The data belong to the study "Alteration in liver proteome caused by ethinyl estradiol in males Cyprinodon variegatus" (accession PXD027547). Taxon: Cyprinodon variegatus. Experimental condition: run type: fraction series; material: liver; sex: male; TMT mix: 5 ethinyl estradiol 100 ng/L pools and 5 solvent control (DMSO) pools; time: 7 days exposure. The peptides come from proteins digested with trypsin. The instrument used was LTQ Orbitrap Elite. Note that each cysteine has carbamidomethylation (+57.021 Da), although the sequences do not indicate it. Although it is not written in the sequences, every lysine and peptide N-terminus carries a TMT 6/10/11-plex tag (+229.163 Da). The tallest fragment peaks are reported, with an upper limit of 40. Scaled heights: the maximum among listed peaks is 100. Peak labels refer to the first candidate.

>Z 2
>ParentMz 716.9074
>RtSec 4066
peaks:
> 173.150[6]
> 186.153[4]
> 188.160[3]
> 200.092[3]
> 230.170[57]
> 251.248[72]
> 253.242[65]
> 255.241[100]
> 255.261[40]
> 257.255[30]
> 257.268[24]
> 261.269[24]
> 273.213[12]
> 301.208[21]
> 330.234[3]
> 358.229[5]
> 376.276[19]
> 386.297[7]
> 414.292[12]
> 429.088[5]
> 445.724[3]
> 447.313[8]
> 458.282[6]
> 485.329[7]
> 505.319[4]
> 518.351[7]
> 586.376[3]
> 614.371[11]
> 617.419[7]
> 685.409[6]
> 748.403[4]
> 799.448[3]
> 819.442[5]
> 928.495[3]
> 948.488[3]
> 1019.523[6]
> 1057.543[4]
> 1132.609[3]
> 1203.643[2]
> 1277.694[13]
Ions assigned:
376.276 y1
505.319 y2
748.403 y4
819.442 y5
948.488 y6
1019.523 y7
1132.609 y8
301.208 b1
414.292 b2
485.329 b3
614.371 b4
685.409 b5
799.448 b6
928.495 b7
1057.543 b8
273.213 a1
386.297 a2
586.376 a4
230.170 cleaved tag
Putative peptide: AIAEANEEK (high)
Modified residues: only the fixed ones; Calculated mass: 1431.7975 Da; Precursor error: +1.9 ppm; Backbone bonds with an ion: 8 of 8; Organism: Cyprinodon variegatus; Observed mass: 1431.800 Da; Residues the ladder does not order: none